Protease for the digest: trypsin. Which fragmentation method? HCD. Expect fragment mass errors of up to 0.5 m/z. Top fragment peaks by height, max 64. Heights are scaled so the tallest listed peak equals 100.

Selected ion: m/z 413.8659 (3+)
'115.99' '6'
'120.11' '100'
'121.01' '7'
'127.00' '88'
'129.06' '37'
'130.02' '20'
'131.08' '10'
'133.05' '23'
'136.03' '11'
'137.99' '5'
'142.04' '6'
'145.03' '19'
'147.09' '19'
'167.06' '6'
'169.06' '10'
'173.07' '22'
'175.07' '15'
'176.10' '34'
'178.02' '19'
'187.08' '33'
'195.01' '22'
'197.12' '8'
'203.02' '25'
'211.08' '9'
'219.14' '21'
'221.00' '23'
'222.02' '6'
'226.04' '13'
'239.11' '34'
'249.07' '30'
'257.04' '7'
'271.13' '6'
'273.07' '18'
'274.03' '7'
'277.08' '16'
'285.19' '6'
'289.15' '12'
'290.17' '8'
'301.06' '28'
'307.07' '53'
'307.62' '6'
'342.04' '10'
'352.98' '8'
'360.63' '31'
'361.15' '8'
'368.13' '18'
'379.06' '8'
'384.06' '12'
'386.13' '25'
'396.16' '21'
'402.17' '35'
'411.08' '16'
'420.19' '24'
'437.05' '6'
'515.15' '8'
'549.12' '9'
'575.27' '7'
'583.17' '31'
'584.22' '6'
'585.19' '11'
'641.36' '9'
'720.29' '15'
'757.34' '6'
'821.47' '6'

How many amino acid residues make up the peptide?
10 residues.

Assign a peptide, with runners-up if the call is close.
GDVFTHYIC(+57.02)K
Reliability: confident

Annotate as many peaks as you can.
120.11 (F immonium); 307.07 (y(2)); 129.06 (y(1)-H2O); 583.17 (y(4)); 360.63 (y(5)++); 420.19 (y(3)); 173.07 (b(2)); 145.03 (a(2)); 147.09 (y(1)); 411.08 (y(6)++ or b(7)++); 720.29 (y(5)); 289.15 (y(2)-H2O); 136.03 (Y immonium); 821.47 (y(6)); 584.22 (y(4) M+1)

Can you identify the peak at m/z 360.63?
The ion y(5)++ gives the peak at m/z 360.63; it corresponds to the last 5 residues (HYICK), charge 2+.

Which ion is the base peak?
The annotation at m/z 120.11 is F immonium, which stands for the immonium ion of phenylalanine.

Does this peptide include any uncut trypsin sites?
No missed sites.